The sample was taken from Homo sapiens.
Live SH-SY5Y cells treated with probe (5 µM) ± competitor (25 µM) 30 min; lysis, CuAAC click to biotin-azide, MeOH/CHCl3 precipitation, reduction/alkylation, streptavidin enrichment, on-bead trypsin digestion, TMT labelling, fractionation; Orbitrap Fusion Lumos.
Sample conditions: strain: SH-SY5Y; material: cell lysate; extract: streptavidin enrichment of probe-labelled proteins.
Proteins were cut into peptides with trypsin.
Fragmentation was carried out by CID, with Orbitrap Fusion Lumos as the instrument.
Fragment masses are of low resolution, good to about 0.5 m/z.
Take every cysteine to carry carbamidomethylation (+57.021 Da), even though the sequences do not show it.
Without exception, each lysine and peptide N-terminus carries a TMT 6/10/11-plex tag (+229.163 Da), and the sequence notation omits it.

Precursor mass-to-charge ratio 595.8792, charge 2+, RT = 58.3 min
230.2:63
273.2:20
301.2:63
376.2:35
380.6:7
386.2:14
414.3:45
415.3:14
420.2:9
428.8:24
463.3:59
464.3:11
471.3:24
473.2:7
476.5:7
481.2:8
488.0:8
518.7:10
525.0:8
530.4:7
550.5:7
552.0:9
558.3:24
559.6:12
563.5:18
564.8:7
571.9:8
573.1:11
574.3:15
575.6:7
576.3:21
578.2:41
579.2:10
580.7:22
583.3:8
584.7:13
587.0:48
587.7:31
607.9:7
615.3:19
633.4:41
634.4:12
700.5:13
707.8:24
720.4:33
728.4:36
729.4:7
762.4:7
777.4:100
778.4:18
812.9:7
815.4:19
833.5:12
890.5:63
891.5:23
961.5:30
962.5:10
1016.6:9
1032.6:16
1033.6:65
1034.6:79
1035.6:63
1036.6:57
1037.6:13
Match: ALGSGISK
Certainty: secure, 99%
Modified residues: only the fixed ones
Formula: C47[13C]8H97N11[15N]2O15
Theoretical neutral mass: 1189.7436 Da
Error: +0.2 ppm
Explained intensity: 49%
Cleavages seen: 7 of 7
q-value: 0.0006
Organism: Homo sapiens
Measured neutral mass: 1189.744 Da
Residues whose order the peaks leave open: none
Peak assignments: 273.2 [a1], 301.2 [b1], 376.2 [y1], 386.2 [a2], 414.3 [b2], 415.3 [b2+i], 463.3 [y2], 464.3 [y2+i], 471.3 [b3], 530.4 [a4], 558.3 [b4], 576.3 [y3], 587.0 [precursor-18(2+)], 615.3 [b5], 633.4 [y4], 634.4 [y4+i], 720.4 [y5], 728.4 [b6], 729.4 [b6+i], 777.4 [y6], 778.4 [y6+i], 815.4 [b7], 890.5 [y7], 891.5 [y7+i]